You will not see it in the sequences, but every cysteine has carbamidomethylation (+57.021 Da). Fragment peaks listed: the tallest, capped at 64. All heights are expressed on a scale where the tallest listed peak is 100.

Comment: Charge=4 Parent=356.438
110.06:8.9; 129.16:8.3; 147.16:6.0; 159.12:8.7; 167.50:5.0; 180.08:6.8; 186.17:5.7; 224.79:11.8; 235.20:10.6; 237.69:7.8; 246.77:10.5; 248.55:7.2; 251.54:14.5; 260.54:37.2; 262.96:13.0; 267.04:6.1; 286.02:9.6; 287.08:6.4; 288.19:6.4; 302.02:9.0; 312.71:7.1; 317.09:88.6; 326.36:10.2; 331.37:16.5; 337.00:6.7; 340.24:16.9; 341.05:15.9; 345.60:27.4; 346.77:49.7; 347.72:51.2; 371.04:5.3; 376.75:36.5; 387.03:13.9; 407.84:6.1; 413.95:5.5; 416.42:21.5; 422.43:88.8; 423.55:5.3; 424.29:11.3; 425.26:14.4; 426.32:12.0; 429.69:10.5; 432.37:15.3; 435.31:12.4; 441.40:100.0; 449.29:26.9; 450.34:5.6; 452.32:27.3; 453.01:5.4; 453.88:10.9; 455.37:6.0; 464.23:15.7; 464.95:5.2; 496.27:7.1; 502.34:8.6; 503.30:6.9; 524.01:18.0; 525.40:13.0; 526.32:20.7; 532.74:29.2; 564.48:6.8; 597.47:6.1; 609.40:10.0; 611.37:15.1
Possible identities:
1. TGHSHMYLHVLK [0.99]
Mods: none; Intensity explained: 51%; Protein: Acetyl-CoA carboxylase 2 (ACC2, B9FK36); Measured neutral mass: 1421.723 Da; Residues whose order the peaks leave open: V10-L11
Annotated peaks: 147.16 y1, 496.27 y4, 609.40 y5, 387.03 y6²⁺, 452.32 y7²⁺, 347.72 y8³⁺, 564.48 y9²⁺, 376.75 y9³⁺, 422.43 y10³⁺, 441.40 y11³⁺, 159.12 b2, 326.36 b6²⁺, 407.84 b7²⁺, 464.23 b8²⁺, 532.74 b9²⁺, 317.09 b6-H2O²⁺, 260.54 b5²⁺ or y2, 110.06 immonium H

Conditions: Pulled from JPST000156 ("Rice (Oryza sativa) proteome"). The sample originates from Oryza sativa. Sample details: material: undifferentiated cultured cells; extract: tryptic digest. The proteins underwent trypsin digestion. Data acquired on LTQ Orbitrap. Fragment m/z values are accurate only to about 0.5.